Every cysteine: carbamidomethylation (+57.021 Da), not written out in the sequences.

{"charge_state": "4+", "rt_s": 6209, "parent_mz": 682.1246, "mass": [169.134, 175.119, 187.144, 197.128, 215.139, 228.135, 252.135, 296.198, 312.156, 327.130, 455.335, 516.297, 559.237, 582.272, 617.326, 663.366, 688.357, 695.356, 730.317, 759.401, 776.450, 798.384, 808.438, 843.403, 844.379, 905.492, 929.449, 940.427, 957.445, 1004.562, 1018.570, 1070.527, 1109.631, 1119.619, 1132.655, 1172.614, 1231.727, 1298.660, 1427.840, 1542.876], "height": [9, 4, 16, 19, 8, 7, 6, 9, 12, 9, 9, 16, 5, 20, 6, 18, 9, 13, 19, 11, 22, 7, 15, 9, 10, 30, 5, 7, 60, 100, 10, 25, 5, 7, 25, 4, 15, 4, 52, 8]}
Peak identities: 582.272 y(5) | 695.356 y(6) | 808.438 y(7) | 1004.562 y(9) | 1132.655 y(10) | 1231.727 y(11) | 1427.840 y(13) | 1542.876 y(14) | 228.135 b(2) | 730.317 b(6) | 843.403 b(7) | 957.445 b(8) | 1070.527 b(9) | 940.427 b(8)-NH3 | 929.449 a(8) | 169.134 PV-CO internal | 197.128 PV internal | 296.198 PVV internal | 312.156 DPV internal
Proposed peptide: LNYSHDINILDPVVKPVLIGCFAK
Probability correct: 0.99
Molecular formula: C126H201N31O34S | Monoisotopic mass: 2724.4673 Da | Share of listed intensity explained: 67% | Backbone bonds with an ion: 13 of 23 | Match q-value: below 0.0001 | Measured neutral mass: 2724.469 Da

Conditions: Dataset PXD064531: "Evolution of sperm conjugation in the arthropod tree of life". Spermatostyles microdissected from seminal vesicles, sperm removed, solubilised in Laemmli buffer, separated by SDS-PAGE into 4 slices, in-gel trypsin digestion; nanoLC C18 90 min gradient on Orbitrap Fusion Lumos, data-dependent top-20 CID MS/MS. Conditions of this sample: organism: Cuerna striata; material: spermatostyles (pooled from several males); extract: SDS-PAGE gel slice, in-gel tryptic digest; fraction: gel slice 2. Protein cleavage by trypsin. Instrument for these spectra: Orbitrap Fusion Lumos.